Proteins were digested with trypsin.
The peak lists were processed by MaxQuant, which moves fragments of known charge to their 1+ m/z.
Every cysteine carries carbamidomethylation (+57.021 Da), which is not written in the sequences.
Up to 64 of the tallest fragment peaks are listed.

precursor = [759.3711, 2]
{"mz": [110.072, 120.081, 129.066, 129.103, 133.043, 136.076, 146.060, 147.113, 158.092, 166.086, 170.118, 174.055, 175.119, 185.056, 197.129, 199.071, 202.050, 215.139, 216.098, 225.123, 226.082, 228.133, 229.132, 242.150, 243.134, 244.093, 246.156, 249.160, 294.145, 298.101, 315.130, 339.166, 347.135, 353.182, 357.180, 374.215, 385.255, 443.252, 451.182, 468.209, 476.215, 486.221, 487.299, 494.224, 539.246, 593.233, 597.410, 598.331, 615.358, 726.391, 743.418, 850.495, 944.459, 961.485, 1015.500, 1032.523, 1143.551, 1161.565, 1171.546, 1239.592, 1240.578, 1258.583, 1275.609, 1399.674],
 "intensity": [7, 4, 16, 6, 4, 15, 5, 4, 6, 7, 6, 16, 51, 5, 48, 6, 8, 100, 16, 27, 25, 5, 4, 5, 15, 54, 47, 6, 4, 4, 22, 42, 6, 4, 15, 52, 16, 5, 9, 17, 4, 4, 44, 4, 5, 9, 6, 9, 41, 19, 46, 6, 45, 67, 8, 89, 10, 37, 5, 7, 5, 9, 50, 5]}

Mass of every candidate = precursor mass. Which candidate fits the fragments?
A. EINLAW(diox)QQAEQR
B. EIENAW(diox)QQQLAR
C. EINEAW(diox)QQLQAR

Candidate C, EINEAW(diox)QQLQAR.

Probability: 0.90
Peak annotations: y1 +R (175.12) | y2 +A (246.16) | y3 +Q (374.22) | y4 +L (487.30) | y5 +Q (615.36) | y6 +Q (743.42) | y7 +W(diox) (961.49) | y8 +A (1032.52) | y9 +E (1161.57) | y10 +N (1275.61) | b2 +EI (243.13) | b3 +N (357.18) | b4 +E (486.22) | y1-NH3 (158.09) | y2-NH3 (229.13) | y5-NH3 (598.33) | y6-NH3 (726.39) | y7-NH3 (944.46) | y8-NH3 (1015.50) | y9-H2O (1143.55) | y10-NH3 (1258.58) | b2-H2O (225.12) | b3-H2O (339.17) | b4-H2O (468.21) | b5-H2O (539.25) | a2 (215.14) | int NE-CO (216.10) | int NE-H2O (226.08) | int IN (228.13) | int QL (242.15) | int NE (244.09) | int NEA (315.13) | int W(diox)Q (347.14)